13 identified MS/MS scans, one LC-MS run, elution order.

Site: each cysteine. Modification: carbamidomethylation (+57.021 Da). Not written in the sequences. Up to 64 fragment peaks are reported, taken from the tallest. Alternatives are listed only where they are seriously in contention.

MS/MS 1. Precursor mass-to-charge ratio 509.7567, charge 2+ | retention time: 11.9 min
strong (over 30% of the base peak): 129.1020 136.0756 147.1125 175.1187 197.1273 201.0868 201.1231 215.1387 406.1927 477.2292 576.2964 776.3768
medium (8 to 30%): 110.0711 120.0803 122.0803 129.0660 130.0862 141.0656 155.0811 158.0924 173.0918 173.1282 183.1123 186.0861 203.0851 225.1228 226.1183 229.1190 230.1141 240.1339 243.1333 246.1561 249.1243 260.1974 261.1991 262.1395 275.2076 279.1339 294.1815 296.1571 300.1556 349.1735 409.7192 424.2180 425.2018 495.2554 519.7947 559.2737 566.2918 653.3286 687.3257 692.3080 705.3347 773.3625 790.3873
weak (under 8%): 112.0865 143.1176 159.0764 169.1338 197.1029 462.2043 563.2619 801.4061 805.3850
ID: EIAEVAGSDK (confidence 0.99)
Ions assigned: y1-H2O 129.1020, y1-NH3 130.0862, y1 147.1125, a2 215.1387, b2-H2O 225.1228, y5-H2O^2 230.1141, b2 243.1333, y2 262.1395, b3-H2O 296.1571, int(AEV) 300.1556, y3 349.1735, y4 406.1927, b4-H2O 425.2018, y5 477.2292, y6-NH3 559.2737, y6 576.2964, y7-H2O 687.3257, y7 705.3347, y8 776.3768

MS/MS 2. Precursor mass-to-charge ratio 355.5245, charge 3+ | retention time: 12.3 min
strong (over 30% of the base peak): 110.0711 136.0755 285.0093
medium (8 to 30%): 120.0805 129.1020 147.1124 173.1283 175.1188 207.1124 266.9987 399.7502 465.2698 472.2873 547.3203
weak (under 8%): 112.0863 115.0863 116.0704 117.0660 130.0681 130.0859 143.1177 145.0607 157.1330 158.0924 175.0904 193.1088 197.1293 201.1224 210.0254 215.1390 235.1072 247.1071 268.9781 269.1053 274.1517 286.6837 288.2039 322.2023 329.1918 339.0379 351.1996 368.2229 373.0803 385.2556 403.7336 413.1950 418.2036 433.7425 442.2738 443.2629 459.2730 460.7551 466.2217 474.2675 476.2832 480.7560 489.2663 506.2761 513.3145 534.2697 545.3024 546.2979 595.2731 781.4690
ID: SGNYALAGRR (confidence 0.99)
Ions assigned: immonium R-NH3 112.0863, a2 117.0660, immonium Y 136.0755, b2 145.0607, y1-NH3 158.0924, y1 175.1188, y5^2 286.6837, y6^2 322.2023, y7^2 403.7336, y4 459.2730, y8^2 460.7551, y9-NH3^2 480.7560, y9^2 489.2663

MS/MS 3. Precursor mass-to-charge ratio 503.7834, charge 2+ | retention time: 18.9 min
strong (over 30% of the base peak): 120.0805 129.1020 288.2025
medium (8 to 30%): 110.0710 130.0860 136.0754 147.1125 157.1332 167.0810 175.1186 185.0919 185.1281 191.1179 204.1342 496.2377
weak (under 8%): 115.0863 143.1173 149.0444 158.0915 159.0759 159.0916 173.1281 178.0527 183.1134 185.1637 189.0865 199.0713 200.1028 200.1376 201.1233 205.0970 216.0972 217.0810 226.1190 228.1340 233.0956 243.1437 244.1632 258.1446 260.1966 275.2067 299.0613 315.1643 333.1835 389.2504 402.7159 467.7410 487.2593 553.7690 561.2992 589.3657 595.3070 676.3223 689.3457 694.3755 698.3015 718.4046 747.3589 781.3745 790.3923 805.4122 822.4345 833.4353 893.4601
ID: LAQVVYEGK (confidence 0.99)
Ions assigned: y1-H2O 129.1020, y1-NH3 130.0860, immonium Y 136.0754, y1 147.1125, a2 157.1332, b2 185.1281, y2 204.1342, y3-H2O 315.1643, y7-H2O^2 402.7159, y4 496.2377, y5 595.3070, y6 694.3755, y7-NH3 805.4122, y7 822.4345

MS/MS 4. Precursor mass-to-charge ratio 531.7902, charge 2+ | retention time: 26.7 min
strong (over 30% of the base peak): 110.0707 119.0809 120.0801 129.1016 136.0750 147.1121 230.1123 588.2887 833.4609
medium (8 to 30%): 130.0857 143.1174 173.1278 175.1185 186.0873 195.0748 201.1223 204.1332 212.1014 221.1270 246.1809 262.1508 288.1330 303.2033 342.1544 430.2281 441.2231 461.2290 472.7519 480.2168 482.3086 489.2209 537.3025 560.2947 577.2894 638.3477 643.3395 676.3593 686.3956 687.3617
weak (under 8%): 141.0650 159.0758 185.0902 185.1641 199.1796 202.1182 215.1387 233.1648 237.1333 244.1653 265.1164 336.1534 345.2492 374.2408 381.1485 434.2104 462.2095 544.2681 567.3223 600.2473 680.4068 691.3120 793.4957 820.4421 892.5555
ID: TQFGFHVVK (confidence 0.99)
Ions assigned: immonium H 110.0707, immonium F 120.0801, y1-H2O 129.1016, y1-NH3 130.0857, y1 147.1121, a2 202.1182, b2-H2O 212.1014, b2 230.1123, y2 246.1809, int(GFH) 342.1544, y3 345.2492, int(GFHV) 441.2231, y8-NH3^2 472.7519, y4 482.3086, int(FGFH) 489.2209, y6 686.3956, y7 833.4609
Probable second peptide in the scan: EGHGVAGTTFTYAVGK, charge 3, m/z 532.27; its peaks: y2 204.1332, y3 303.2033, y4 374.2408, b4 381.1485, b5 480.2168, y5 537.3025, y6 638.3477

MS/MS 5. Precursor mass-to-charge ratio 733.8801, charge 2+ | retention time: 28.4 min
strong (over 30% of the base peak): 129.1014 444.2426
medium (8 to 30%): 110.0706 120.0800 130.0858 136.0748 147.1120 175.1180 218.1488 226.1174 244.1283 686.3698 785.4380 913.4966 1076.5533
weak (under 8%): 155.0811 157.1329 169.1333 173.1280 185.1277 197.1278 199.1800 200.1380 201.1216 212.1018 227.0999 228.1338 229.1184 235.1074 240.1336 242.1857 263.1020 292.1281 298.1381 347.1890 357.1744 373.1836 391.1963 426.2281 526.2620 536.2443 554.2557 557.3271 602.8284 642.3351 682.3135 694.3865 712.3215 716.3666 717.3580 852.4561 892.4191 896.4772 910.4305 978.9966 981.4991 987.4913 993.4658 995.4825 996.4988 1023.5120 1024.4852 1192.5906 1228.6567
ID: FDKYQVELPEAK (confidence 0.99)
Ions assigned: immonium F 120.0800, y1-H2O 129.1014, y1-NH3 130.0858, immonium Y 136.0748, y1 147.1120, y2-H2O 200.1380, y2-NH3 201.1216, y2 218.1488, int(PE) 227.0999, int(QV) 228.1338, int(VE) 229.1184, a2 235.1074, int(DK) 244.1283, b2 263.1020, int(YQ) 292.1281, int(PEA) 298.1381, y3 347.1890, int(QVE) 357.1744, b3-H2O 373.1836, b3 391.1963, y4-H2O 426.2281, y4 444.2426, a4 526.2620, b4-H2O 536.2443, b4 554.2557, y5 557.3271, y10^2 602.8284, b5 682.3135, y6 686.3698, y7 785.4380, b7-H2O 892.4191, y8-NH3 896.4772, b7 910.4305, y8 913.4966, b8 1023.5120, y9 1076.5533

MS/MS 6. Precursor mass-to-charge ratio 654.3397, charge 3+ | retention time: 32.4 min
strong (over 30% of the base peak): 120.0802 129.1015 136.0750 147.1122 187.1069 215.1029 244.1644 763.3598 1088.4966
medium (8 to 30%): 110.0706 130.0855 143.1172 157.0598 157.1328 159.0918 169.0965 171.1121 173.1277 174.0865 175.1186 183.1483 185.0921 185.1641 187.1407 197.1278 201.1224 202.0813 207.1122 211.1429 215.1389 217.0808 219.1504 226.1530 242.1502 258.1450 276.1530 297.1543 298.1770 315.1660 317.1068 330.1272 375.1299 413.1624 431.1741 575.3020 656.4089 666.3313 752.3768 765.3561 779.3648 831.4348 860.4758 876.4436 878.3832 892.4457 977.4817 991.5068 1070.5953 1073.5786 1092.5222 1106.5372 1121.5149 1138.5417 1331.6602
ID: NSLTTLPIGGGKGGSDFDPK (confidence 0.90)
Ions assigned: immonium F 120.0802, y1-H2O 129.1015, y1-NH3 130.0855, y1 147.1122, a2 174.0865, b2 202.0813, y2-H2O 226.1530, y2 244.1644, b3-H2O 297.1543, b3 315.1660, int(GGSD) 317.1068, y14^2 666.3313, y12 1121.5149, y14 1331.6602
Probable second peptide in the scan: DVDTLGMADIEK, charge 2, m/z 653.81; its peaks: b2 215.1029, y2 276.1530, b3 330.1272, b4 431.1741, y5 575.3020, y7 763.3598, y8 876.4436, y10 1092.5222

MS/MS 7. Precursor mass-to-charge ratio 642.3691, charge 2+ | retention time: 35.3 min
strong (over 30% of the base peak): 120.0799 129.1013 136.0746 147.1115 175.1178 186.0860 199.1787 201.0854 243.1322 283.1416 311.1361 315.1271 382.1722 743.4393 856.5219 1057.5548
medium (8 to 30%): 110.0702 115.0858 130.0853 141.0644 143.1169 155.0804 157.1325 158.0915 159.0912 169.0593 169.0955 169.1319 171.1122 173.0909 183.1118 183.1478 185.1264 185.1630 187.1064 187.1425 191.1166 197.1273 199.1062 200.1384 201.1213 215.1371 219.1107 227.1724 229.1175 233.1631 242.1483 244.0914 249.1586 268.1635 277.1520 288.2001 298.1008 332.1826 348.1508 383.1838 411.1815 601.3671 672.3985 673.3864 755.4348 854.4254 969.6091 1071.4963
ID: ANELLAAGLQGVK (confidence 0.99)
Ions assigned: y1-H2O 129.1013, y1-NH3 130.0853, y1 147.1115, a2 158.0915, b2-NH3 169.0593, b2 186.0860, int(AGL) 242.1483, b3-NH3 298.1008, b3 315.1271, b4-NH3 411.1815, y6 601.3671, y7 672.3985, y8 743.4393, y9 856.5219, y10 969.6091

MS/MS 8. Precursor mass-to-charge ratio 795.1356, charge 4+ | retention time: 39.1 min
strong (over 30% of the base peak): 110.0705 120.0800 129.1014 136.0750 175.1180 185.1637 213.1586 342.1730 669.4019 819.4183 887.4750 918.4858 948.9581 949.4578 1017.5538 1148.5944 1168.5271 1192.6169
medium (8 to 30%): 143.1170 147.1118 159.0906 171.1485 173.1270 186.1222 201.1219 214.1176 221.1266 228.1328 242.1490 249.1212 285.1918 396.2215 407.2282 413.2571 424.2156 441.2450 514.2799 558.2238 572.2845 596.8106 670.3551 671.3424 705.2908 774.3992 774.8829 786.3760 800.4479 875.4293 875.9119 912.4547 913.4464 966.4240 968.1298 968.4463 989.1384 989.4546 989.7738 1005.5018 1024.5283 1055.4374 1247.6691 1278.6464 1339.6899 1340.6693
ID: VLAEM(ox)GHGDEIIFSDAHFPAHSMGPQVIR (confidence 0.90)
Ions assigned: immonium H 110.0705, immonium F 120.0800, y1 175.1180, a2 185.1637, b2 213.1586, y11^2 596.8106, y6 669.4019, y12^2 670.3551, y14^2 774.3992, y7 800.4479, y16^2 875.4293, y8 887.4750, y17^2 948.9581, y17^2+i 949.4578, y27^3 989.1384, y18^2 1005.5018, y9 1024.5283, b10 1055.4374, b11 1168.5271, y11 1192.6169, y12 1339.6899
Probable second peptide in the scan: AGVNVMVVPDVTPYK, charge 2, m/z 794.92; its peaks: y1 147.1118, b3 228.1328, y3 407.2282, b5 441.2450, b6 572.2845, y7 819.4183, y8 918.4858, y9 1017.5538, y10 1148.5944, y11 1247.6691

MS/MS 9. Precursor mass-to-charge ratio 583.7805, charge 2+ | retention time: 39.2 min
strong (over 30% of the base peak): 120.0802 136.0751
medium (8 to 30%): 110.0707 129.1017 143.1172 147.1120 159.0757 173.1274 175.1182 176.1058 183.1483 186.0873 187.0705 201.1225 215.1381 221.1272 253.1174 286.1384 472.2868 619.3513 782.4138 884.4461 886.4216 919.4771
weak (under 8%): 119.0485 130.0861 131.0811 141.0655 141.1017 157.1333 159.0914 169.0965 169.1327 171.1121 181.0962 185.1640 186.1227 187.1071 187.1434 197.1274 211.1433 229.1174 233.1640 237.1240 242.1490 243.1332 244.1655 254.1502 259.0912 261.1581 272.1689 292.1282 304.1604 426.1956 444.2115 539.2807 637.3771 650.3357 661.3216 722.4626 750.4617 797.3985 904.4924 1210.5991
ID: DAVASIEEVYA (confidence 0.90)
Ions assigned: immonium Y 136.0751, a2 159.0757, b2 187.0705, int(AVA) 242.1490, y2 253.1174, b3 286.1384, b5-H2O 426.1956, b5 444.2115, b6-H2O 539.2807

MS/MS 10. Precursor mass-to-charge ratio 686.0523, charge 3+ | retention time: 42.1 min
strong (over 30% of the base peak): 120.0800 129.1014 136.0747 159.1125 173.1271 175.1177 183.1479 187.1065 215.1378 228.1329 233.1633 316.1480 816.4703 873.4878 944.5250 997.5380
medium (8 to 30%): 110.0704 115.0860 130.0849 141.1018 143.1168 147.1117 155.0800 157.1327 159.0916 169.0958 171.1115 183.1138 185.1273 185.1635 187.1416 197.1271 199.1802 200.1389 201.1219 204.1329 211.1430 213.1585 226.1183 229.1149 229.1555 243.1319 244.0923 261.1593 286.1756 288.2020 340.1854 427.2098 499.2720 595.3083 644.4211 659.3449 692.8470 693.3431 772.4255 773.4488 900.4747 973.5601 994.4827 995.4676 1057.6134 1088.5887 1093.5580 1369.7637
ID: IFPIESPAIDSIEVNKVGK (confidence 0.90)
Ions assigned: immonium F 120.0800, y1-H2O 129.1014, y1-NH3 130.0849, y1 147.1117, y2-NH3 187.1065, y2 204.1329, a2 233.1633, b2 261.1593, y3-NH3 286.1756, int(IDS) 316.1480, int(PIE) 340.1854, int(PIESPA) 595.3083, y7 773.4488, y9 973.5601, y10 1088.5887, y13 1369.7637

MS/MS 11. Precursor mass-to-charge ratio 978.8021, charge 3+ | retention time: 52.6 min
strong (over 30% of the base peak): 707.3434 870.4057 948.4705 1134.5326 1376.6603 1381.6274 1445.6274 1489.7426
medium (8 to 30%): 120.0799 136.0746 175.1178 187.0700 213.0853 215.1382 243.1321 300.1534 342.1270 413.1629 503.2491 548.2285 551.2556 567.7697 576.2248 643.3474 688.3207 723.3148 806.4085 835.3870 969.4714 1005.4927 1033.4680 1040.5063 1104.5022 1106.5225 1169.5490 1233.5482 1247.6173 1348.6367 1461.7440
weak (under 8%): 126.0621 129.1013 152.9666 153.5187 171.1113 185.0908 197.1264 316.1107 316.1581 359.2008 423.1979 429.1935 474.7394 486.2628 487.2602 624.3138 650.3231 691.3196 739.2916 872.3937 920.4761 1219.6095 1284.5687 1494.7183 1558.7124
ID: SRIESDFLGELEIPDEAYYGVQTM(ox)R (confidence 0.99)
Ions assigned: immonium F 120.0799, immonium Y 136.0746, int(LG) 171.1113, y1 175.1178, int(PD-CO) 185.0908, int(GE) 187.0700, int(PD) 213.0853, int(IE-CO) 215.1382, int(IE) 243.1321, int(LGE) 300.1534, int(DEA) 316.1107, int(PDE) 342.1270, y3-CH4SO 359.2008, int(PDEA) 413.1629, y3 423.1979, int(GELE) 429.1935, b8^2 474.7394, b4 486.2628, y4-CH4SO 487.2602, b9^2 503.2491, y4 551.2556, b10^2 567.7697, int(PDEAY) 576.2248, b11^2 624.3138, y6-CH4SO 643.3474, y5 650.3231, b6 688.3207, y12-CH4SO^2 691.3196, y6 707.3434, y12^2 723.3148, int(PDEAYY) 739.2916, y7-CH4SO 806.4085, b7 835.3870, y7 870.4057, a8 920.4761, b8 948.4705, y8-CH4SO 969.4714, b9 1005.4927, y8 1033.4680, y9-CH4SO 1040.5063, y9 1104.5022, b10 1134.5326, y10-CH4SO 1169.5490, y10 1233.5482, b11 1247.6173, y11-CH4SO 1284.5687, b12 1376.6603, y12-CH4SO 1381.6274, y12 1445.6274, a13 1461.7440, b13 1489.7426, y13-CH4SO 1494.7183, y13 1558.7124

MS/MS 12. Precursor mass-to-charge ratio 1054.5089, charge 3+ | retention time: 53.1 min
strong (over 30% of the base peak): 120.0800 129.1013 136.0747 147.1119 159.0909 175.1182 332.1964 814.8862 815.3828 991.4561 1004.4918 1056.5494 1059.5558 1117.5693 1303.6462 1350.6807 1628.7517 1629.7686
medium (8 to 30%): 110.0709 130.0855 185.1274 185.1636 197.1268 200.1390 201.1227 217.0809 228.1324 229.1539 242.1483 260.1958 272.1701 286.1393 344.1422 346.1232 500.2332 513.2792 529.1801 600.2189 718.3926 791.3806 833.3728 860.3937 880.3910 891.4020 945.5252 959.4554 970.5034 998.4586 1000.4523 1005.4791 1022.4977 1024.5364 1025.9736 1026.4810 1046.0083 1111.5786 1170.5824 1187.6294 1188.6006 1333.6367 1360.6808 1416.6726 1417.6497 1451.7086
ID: IGDVDVVWNITPSDDNAYQNNLDETLLK (confidence 0.90)
Ions assigned: y1-H2O 129.1013, y1-NH3 130.0855, immonium Y 136.0747, y1 147.1119, immonium W 159.0909, y4-NH3^2 229.1539, y2 260.1958, b3 286.1393, int(DET) 346.1232, b5 500.2332, int(VWNI) 513.2792, y6 718.3926, y8 945.5252, y18^2 1025.9736, y18^2+i 1026.4810, y9 1059.5558, b10 1111.5786, y10-NH3 1170.5824, y10 1187.6294, y11 1350.6807

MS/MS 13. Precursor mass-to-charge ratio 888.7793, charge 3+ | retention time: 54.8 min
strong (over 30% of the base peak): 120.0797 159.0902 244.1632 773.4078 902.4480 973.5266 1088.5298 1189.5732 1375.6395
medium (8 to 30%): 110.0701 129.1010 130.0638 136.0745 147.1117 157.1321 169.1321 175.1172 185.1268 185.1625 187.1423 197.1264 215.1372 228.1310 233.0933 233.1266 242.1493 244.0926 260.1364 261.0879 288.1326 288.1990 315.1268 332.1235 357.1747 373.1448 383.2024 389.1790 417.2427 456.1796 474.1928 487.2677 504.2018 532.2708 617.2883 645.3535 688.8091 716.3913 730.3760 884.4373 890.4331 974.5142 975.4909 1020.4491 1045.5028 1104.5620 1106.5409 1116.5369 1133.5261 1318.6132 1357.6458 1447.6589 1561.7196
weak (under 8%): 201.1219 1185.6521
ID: MEAAGADRFAIQDALMPYQDLLPK (confidence 0.90)
Ions assigned: immonium F 120.0797, y1-H2O 129.1010, immonium Y 136.0745, y1 147.1117, a2 233.0933, int(GAD) 244.0926, y2 244.1632, b2 261.0879, int(QDA) 315.1268, b3 332.1235, int(IQD) 357.1747, int(PYQ) 389.1790, y8^2 487.2677, int(PYQD) 504.2018, int(PYQDL) 617.2883, b13^2 688.8091, y8 973.5266, b10 1020.4491, y9 1104.5620, b11 1133.5261, b14 1447.6589

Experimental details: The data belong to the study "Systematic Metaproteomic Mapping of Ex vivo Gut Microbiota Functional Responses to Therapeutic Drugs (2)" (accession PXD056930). Conditions of this sample: organism: human gut metagenome; material: feces (ex vivo cultured gut microbiota). Protease used: trypsin. Setup: Orbitrap Exploris 480, HCD.